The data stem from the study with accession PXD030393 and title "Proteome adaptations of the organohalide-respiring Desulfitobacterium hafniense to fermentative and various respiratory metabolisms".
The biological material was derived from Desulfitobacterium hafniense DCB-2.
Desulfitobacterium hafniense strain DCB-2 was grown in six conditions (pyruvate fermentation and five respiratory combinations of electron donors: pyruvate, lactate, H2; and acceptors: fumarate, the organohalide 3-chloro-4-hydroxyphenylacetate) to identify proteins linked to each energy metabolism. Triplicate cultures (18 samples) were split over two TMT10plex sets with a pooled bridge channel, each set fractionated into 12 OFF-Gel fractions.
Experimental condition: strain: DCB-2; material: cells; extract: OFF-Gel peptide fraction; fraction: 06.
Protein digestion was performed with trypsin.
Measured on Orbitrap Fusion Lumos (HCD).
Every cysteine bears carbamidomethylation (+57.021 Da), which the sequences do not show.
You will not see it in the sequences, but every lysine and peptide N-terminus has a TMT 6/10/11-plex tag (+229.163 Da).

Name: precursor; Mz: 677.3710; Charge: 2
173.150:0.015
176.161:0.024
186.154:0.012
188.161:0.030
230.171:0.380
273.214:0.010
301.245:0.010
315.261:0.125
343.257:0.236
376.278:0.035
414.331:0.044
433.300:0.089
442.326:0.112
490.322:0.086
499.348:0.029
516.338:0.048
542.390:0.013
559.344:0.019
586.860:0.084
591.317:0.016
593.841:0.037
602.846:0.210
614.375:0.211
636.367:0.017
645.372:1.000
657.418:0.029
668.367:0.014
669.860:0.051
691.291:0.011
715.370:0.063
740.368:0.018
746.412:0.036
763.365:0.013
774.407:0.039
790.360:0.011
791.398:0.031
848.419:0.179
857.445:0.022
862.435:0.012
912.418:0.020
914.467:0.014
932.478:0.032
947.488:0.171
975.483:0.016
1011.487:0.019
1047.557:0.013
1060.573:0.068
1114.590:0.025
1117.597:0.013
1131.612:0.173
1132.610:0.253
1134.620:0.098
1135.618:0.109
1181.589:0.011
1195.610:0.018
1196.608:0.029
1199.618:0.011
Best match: LVGDCM(ox)GK - very high, 99%
Modified residues: oxidation on M6
Elemental formula: C51[13C]8H102N12[15N]2O17S2
Theoretical neutral mass: 1352.7198 Da
Mass error: +5.7 ppm
Bond coverage: 7 of 7
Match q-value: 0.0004
Stretches of unproven order: none
Interpreted peaks: parent-CH4SO(2+) (645.372) | cleaved tag (230.171) | b1 (343.257) | b4 (614.375) | y6-CH4SO (848.419) | y7-CH4SO (947.488) | a1 (315.261) | b2 (442.326) | y2 (433.300) | y3-CH4SO (516.338) | a2 (414.331) | b5 (774.407) | a5 (746.412) | y1 (376.278) | y5-CH4SO (791.398) | b3 (499.348) | b6-CH4SO (857.445) | y6 (912.418) | y7 (1011.487) | y4 (740.368) | b7-CH4SO (914.467) | parent-H2O(2+) (668.367)